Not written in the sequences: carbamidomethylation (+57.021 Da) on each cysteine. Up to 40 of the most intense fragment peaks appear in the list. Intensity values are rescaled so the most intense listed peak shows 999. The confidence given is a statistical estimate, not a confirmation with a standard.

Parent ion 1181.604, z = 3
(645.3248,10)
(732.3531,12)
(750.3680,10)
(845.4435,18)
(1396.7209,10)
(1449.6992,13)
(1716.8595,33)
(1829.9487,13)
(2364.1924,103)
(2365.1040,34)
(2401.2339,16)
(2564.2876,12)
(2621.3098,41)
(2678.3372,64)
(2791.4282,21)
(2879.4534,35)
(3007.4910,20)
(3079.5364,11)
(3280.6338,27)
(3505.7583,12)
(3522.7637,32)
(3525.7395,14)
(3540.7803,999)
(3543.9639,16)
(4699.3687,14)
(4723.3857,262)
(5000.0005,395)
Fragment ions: 750.3680: b(7); 2621.3098: b(25); 645.3248: b(6)-H2O; 732.3531: b(7)-H2O; 845.4435: b(8)-H2O
Proposed sequence: LFTTAESLGGYESLVELPAVM[Oxidation]THASVPEEHRR (confidence 60%)

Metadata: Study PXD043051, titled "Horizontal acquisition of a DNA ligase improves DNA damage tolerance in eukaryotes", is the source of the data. The analysed material came from Adineta vaga. Conditions of this sample: material: whole animal soluble protein extract. Proteolytic enzyme: trypsin. Note that the instrument was timsTOF Pro.